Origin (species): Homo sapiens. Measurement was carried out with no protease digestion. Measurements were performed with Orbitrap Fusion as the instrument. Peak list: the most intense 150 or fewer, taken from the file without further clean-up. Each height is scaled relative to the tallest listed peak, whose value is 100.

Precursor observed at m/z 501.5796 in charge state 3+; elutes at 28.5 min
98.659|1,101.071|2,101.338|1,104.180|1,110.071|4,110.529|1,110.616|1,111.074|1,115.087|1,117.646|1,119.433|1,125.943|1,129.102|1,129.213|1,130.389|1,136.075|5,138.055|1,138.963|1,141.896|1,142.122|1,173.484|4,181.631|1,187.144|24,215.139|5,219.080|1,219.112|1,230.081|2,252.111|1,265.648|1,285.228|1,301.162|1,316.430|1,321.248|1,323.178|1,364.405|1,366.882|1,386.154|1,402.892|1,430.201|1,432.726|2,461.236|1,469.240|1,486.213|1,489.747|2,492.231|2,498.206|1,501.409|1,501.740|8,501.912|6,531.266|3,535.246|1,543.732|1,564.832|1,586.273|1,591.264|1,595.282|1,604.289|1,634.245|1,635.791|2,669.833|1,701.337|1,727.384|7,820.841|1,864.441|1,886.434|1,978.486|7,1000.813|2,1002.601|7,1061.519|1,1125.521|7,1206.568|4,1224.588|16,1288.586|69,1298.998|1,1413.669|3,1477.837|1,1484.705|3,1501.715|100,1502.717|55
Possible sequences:
#1 TLYM[+15.9949]GGHGSRHSLA - 99%
PTMs: oxidation on M4 | Elemental formula: C63H99N21O20S | Share of listed intensity explained: 55% | Backbone bonds with an ion: 8 of 13 | Species: Homo sapiens | Observed mass: 1501.717 Da
Marked peaks:
y7: 727.384
y8: 864.441
y8++: 432.726
y9++: 461.236
y10: 978.486
y10++: 489.747
y11: 1125.521
y12: 1288.586
y12+++: 430.201
y13++: 701.337
b2: 215.139
b13: 1413.669
y11-CH4SO: 1061.519
y12-CH4SO: 1224.588
y12-H2O++: 635.791
a2: 187.144
parent: 1502.717
internal GGH: 252.111
internal GSR: 301.162
immonium H: 110.071
immonium Y: 136.075
immonium H isotope: 111.074